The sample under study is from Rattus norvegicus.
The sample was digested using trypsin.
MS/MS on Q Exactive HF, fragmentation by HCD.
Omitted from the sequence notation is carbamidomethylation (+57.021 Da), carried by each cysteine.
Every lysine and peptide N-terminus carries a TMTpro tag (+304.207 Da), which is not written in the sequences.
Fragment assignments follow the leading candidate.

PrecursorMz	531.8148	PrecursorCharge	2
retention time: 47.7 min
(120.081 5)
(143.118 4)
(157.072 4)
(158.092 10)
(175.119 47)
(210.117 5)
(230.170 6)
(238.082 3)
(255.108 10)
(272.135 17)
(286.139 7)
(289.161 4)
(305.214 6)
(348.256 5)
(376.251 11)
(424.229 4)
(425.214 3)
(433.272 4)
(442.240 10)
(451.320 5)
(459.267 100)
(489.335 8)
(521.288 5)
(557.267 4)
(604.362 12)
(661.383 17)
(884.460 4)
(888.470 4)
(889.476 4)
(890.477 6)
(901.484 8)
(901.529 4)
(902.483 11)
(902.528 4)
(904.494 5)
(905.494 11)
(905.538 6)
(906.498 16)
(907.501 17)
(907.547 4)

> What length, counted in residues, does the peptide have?
7 residues.

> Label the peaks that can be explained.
[(175.119, "y1 +R"), (289.161, "y2 +N"), (459.267, "y4 +GL"), (376.251, "b1 +A"), (489.335, "b2 +L"), (604.362, "b3 +D"), (661.383, "b4 +G"), (158.092, "y1-NH3"), (272.135, "y2-NH3"), (442.240, "y4-NH3"), (557.267, "y5-NH3"), (348.256, "a1"), (286.139, "LDG internal"), (305.214, "intact tag")]

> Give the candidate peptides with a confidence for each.
  ALDGLNR - near certain

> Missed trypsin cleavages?
Missed cleavages: none.

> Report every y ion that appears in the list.
y1, y2 and y4.